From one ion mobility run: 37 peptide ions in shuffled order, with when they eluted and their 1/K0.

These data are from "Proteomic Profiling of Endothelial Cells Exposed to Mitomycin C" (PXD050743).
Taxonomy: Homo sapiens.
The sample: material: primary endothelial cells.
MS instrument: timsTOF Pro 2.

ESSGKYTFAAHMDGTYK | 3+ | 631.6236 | 17.9 min | 0.902
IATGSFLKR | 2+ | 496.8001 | 17.1 min | 0.884
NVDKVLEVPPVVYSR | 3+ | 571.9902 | 38.9 min | 0.799
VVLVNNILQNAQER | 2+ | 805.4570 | 41.4 min | 1.063
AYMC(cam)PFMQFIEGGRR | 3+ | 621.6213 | 53.4 min | 0.867
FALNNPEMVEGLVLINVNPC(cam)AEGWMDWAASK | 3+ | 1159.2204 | 63.1 min | 1.132
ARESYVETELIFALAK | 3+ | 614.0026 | 53.6 min | 0.892
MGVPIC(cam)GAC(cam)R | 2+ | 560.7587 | 20.5 min | 0.846
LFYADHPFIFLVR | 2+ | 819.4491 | 57.2 min | 1.104
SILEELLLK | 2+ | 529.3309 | 57.1 min | 0.860
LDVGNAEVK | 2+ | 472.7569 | 14.4 min | 0.812
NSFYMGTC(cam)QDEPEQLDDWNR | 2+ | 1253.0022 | 39.7 min | 1.260
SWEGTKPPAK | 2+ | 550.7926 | 8.8 min | 0.879
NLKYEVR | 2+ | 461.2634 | 10.0 min | 0.810
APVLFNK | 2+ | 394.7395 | 20.1 min | 0.733
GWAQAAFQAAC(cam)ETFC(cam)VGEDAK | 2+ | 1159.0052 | 57.1 min | 1.244
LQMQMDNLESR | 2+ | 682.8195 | 25.1 min | 0.958
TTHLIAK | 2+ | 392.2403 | 7.5 min | 0.754
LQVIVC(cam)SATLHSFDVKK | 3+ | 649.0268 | 36.2 min | 0.891
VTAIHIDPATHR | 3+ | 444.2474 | 14.6 min | 0.748
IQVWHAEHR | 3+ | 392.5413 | 11.1 min | 0.710
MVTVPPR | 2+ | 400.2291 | 14.4 min | 0.745
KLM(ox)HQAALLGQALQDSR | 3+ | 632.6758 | 23.3 min | 0.903
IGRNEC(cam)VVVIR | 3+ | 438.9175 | 18.4 min | 0.795
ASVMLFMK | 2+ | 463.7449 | 39.1 min | 0.794
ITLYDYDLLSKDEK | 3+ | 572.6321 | 40.3 min | 0.858
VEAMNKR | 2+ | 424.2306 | 5.2 min | 0.781
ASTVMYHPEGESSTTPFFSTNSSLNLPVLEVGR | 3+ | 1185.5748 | 58.1 min | 1.110
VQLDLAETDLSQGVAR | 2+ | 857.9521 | 39.3 min | 1.091
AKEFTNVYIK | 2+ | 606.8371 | 19.2 min | 0.927
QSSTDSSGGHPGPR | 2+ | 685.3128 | 5.4 min | 0.961
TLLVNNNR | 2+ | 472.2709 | 13.1 min | 0.823
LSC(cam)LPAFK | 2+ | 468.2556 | 28.8 min | 0.807
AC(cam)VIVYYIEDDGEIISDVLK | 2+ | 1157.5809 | 62.0 min | 1.285
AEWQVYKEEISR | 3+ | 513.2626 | 24.5 min | 0.806
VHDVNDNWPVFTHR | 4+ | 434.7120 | 27.4 min | 0.738
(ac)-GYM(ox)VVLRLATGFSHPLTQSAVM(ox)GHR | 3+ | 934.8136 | 60.3 min | 1.126